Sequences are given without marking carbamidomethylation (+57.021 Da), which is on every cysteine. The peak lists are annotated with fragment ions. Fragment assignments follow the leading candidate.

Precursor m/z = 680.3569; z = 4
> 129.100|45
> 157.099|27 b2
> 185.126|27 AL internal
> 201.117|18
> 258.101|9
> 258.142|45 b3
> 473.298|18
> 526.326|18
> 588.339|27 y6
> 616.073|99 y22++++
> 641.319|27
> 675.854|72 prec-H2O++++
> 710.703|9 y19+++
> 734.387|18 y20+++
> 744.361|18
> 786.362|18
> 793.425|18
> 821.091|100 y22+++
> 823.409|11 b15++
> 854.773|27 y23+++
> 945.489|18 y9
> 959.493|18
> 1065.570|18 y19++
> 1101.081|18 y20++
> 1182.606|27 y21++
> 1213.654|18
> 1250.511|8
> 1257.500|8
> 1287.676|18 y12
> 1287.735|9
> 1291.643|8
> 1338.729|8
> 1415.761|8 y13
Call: GVTPYATEEELIKDVKEDLDAALAK 0.90
PTMs: none; Chemical formula: C120H196N28O43; Bonds covered: 10 of 24; Observed mass: 2717.398 Da

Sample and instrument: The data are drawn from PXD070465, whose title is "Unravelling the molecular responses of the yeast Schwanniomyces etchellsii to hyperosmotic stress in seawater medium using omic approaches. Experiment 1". The sample: organism: Schwanniomyces etchellsii; strain: CECT 11406; material: yeast cells. The enzyme used for digestion was trypsin. Instrument of acquisition: TripleTOF 6600+.